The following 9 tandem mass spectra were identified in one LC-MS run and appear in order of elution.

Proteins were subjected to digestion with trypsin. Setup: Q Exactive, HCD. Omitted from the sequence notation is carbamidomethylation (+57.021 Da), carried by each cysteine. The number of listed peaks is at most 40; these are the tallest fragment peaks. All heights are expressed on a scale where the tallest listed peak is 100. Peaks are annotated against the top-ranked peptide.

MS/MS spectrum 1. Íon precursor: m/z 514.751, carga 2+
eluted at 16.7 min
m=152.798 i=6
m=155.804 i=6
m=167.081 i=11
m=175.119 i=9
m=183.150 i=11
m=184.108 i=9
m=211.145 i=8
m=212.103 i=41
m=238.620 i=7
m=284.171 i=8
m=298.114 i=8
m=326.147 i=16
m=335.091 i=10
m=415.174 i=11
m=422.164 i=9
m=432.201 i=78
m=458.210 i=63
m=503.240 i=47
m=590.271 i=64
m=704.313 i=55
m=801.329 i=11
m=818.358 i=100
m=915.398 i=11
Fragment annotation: 175.119 y1, 432.201 y3, 503.240 y4, 590.271 y5, 704.313 y6, 818.358 y7, 458.210 y8++, 211.145 b2, 415.174 y3-NH3, 801.329 y7-NH3, 183.150 a2, 184.108 int. PN-CO, 212.103 int. PN, 326.147 int. PNN
Sequences that fit:
- LPNNSAPCR	99%
Order not shown by the fragments: P7-C8

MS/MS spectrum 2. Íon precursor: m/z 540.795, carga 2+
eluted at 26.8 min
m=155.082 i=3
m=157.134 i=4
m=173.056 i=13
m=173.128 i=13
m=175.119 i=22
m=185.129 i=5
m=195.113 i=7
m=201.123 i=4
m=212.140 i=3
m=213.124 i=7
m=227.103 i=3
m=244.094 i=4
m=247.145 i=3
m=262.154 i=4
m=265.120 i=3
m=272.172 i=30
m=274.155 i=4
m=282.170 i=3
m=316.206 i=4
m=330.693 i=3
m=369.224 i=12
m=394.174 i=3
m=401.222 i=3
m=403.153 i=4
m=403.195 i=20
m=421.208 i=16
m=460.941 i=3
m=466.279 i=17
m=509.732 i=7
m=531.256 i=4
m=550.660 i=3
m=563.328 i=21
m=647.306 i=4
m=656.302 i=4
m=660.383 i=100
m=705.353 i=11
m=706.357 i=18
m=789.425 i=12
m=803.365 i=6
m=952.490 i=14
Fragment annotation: 175.119 y1, 272.172 y2, 369.224 y3, 466.279 y4, 563.328 y5, 282.170 y5++, 660.383 y6, 330.693 y6++, 789.425 y7, 952.490 y8, 421.208 b3, 274.155 b2-H2O, 403.195 b3-H2O, 195.113 int. PP, 227.103 int. EP
Sequences that fit:
- KYEPPPPPR	99%
Order not shown by the fragments: none

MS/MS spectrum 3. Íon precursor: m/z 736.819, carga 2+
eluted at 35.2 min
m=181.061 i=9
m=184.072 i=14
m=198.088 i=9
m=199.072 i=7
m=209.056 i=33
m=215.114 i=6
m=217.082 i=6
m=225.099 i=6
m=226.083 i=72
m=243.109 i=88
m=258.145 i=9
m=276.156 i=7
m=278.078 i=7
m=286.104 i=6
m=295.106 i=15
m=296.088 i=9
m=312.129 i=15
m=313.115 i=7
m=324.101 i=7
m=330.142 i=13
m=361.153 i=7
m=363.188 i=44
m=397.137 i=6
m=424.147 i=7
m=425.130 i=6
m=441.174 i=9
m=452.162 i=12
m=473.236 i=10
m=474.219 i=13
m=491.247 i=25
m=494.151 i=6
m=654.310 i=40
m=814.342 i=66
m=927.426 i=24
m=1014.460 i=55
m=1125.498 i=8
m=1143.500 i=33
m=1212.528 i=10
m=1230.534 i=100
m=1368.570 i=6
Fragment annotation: 276.156 y2, 363.188 y3, 491.247 y4, 654.310 y5, 814.342 y6, 927.426 y7, 1014.460 y8, 1143.500 y9, 1230.534 y10, 243.109 b2, 330.142 b3, 258.145 y2-H2O, 473.236 y4-H2O, 474.219 y4-NH3, 1125.498 y9-H2O, 1212.528 y10-H2O, 225.099 b2-H2O, 226.083 b2-NH3, 312.129 b3-H2O, 313.115 b3-NH3, 441.174 b4-H2O, 215.114 a2, 199.072 int. SE-H2O, 217.082 int. SE, 324.101 int. CY, 361.153 int. SLC, 452.162 int. CYQ
Sequences that fit:
- NQSESLCYQSEK	99%
Order not shown by the fragments: N1-Q2, E11-K12

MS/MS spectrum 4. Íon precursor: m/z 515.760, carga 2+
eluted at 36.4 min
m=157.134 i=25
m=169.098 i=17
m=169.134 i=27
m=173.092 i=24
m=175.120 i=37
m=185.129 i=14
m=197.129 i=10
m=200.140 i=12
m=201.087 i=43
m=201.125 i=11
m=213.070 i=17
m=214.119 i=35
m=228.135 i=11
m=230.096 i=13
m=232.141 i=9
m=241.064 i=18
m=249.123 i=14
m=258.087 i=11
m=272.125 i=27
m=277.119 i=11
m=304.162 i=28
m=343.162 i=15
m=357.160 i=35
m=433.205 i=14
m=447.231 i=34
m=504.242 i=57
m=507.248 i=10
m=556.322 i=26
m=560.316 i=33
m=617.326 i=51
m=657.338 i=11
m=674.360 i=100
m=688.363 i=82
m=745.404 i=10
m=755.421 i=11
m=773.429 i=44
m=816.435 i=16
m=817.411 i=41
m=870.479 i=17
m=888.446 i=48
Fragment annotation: 175.120 y1, 232.141 y2, 447.231 y4, 560.316 y5, 674.360 y6, 773.429 y7, 870.479 y8, 357.160 b3, 657.338 y6-NH3, 755.421 y7-H2O, 230.096 a2, 507.248 p-NH3++
Sequences that fit:
- CPVNINTGR	99%
Order not shown by the fragments: N6-T7

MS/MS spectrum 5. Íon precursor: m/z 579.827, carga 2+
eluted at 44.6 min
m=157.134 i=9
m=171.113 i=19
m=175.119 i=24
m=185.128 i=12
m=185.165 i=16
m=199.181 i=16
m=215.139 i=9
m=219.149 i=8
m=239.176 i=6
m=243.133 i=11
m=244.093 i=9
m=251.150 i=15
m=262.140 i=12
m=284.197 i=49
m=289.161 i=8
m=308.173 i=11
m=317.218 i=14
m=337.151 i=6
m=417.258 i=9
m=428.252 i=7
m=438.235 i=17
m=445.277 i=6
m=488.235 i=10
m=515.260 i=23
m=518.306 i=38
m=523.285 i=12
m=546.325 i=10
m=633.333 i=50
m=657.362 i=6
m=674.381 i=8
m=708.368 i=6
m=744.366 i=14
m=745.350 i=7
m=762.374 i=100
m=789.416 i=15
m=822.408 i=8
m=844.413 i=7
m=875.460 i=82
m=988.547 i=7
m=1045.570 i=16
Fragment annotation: 175.119 y1, 289.161 y2, 417.258 y3, 518.306 y4, 633.333 y5, 762.374 y6, 875.460 y7, 438.235 y7++, 988.547 y8, 1045.570 y9, 523.285 y9++, 171.113 b2, 284.197 b3, 744.366 y6-H2O, 745.350 y6-NH3, 215.139 int. IE-CO, 243.133 int. IE
Sequences that fit:
- LGIIEDTKNR	99%
Order not shown by the fragments: none

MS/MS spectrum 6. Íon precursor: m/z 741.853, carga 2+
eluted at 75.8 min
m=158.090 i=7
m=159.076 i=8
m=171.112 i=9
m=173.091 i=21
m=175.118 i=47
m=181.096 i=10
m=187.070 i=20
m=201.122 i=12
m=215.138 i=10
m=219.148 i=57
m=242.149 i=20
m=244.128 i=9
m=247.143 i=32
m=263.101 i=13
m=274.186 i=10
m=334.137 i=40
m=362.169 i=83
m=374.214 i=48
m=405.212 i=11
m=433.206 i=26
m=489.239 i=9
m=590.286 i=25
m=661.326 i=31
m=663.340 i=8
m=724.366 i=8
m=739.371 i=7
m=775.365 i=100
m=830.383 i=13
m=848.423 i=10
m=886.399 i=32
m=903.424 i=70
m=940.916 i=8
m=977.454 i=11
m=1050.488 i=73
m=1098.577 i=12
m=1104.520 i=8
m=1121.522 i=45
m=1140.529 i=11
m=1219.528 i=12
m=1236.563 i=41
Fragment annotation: 175.118 y1, 374.214 y3, 489.239 y4, 590.286 y5, 661.326 y6, 775.365 y7, 903.424 y8, 1050.488 y9, 1121.522 y10, 1236.563 y11, 247.143 b2, 362.169 b3, 433.206 b4, 158.090 y1-NH3, 886.399 y8-NH3, 1219.528 y11-NH3, 219.148 a2, 405.212 a4, 159.076 int. DA-CO, 173.091 int. AT, 187.070 int. DA, 263.101 int. FD, 334.137 int. FDA
Sequences that fit:
- VFDAFQNATDAQR	99%
Order not shown by the fragments: V1-F2, A11-Q12

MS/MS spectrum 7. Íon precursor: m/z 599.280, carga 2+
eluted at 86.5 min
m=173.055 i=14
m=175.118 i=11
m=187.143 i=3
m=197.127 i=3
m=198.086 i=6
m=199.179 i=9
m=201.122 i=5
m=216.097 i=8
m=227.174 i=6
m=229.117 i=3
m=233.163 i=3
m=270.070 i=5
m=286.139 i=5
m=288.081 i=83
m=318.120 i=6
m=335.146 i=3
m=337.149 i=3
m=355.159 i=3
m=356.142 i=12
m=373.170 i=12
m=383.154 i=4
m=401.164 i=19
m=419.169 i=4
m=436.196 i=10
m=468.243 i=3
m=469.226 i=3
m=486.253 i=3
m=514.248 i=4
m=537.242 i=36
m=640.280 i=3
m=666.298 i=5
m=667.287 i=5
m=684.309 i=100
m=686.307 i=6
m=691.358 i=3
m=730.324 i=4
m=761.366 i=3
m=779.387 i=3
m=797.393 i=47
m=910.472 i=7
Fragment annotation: 175.118 y1, 335.146 y2, 436.196 y3, 537.242 y4, 684.309 y5, 797.393 y6, 910.472 y7, 173.055 b2, 288.081 b3, 401.164 b4, 514.248 b5, 318.120 y2-NH3, 419.169 y3-NH3, 666.298 y5-H2O, 667.287 y5-NH3, 779.387 y6-H2O, 270.070 b3-H2O, 383.154 b4-H2O, 373.170 a4, 486.253 a5, 199.179 int. LL-CO, 201.122 int. DL-CO, 227.174 int. LL, 229.117 int. DL, 286.139 int. GDL
Sequences that fit:
- DGDLLFTTCR	99%
Order not shown by the fragments: D1-G2

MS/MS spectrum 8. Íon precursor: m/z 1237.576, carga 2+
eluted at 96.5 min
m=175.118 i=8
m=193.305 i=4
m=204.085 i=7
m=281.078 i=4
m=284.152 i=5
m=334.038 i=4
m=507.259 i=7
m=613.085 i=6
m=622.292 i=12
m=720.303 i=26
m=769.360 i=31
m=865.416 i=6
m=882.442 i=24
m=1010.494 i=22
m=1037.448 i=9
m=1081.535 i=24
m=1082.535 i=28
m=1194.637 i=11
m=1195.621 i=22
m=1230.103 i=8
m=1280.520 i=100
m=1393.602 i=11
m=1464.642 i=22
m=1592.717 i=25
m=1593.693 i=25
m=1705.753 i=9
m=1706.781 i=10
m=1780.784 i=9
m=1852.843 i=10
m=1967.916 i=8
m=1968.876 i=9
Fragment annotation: 175.118 y1, 720.303 y6, 1280.520 y11, 1393.602 y12, 1464.642 y13, 1592.717 y14, 1705.753 y15, 1852.843 y16, 1967.916 y17, 507.259 b5, 622.292 b6, 769.360 b7, 882.442 b8, 1010.494 b9, 1081.535 b10, 1194.637 b11, 865.416 b8-NH3, 1082.535 b10 isotope
Sequences that fit:
- LANAHDFIQALPQGYDAQCGER	90%
Order not shown by the fragments: L1-H5, P12-D16, A17-E21

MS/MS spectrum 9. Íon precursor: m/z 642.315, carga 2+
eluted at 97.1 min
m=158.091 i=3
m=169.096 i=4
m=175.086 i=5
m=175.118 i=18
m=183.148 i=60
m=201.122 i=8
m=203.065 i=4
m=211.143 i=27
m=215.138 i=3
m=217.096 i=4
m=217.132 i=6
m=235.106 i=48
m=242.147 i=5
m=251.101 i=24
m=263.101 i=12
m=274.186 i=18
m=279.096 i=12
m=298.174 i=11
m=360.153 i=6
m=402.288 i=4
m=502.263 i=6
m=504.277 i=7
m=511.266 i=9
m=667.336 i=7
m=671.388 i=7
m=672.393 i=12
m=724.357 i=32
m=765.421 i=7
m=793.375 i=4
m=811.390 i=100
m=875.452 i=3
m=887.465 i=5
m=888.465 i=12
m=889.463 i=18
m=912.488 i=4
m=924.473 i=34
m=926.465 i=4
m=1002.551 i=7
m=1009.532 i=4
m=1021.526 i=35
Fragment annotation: 175.118 y1, 274.186 y2, 504.277 y4, 667.336 y5, 724.357 y6, 811.390 y7, 924.473 y8, 1021.526 y9, 511.266 y9++, 263.101 b2, 360.153 b3, 158.091 y1-NH3, 793.375 y7-H2O, 502.263 y9-H2O++, 235.106 a2, 183.148 int. PL-CO, 201.122 int. LS, 211.143 int. PL, 298.174 int. PLS
Sequences that fit:
- DFPLSGYTEVR	99%
Order not shown by the fragments: D1-F2, T8-E9